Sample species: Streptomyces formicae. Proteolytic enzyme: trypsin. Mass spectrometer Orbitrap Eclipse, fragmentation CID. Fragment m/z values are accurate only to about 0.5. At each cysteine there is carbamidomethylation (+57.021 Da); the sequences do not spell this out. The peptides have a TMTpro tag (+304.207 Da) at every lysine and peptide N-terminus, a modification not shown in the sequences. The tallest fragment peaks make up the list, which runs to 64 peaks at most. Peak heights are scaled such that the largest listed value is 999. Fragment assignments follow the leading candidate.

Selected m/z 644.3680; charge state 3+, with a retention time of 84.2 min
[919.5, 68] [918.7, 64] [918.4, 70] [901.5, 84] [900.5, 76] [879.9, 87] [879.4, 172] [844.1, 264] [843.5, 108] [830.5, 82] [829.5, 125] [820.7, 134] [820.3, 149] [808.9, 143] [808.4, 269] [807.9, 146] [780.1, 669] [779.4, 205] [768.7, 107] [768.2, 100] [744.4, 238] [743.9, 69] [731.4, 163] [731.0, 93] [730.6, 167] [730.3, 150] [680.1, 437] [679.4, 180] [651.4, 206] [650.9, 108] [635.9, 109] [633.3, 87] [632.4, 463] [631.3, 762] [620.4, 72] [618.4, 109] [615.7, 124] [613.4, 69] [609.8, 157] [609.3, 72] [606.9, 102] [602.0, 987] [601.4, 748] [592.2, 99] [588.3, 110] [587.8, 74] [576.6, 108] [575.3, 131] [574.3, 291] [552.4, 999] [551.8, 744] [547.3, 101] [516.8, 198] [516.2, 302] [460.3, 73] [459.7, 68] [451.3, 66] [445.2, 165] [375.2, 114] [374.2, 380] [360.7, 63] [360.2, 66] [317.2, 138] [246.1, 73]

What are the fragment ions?
246.1 y2 | 317.2 y3 | 374.2 y4 | 445.2 y5 | 574.3 y6 | 631.3 y7 | 730.3 y8 | 829.5 y9 | 635.9 y14^2 | 918.4 b6 | 459.7 b6^2 | 551.8 b8^2 | 601.4 b9^2 | 650.9 b10^2 | 679.4 b11^2 | 743.9 b12^2 | 779.4 b13^2 | 808.4 b14^2 | 843.5 b15^2 | 613.4 y7-H2O | 375.2 y4 13C | 575.3 y6 13C | 830.5 y9 13C

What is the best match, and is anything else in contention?
LQDSGLIAVVGEAGAAR
Confidence: confident, 99%

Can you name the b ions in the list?
b6, b8, b9, b10, b11, b12, b13, b14 and b15.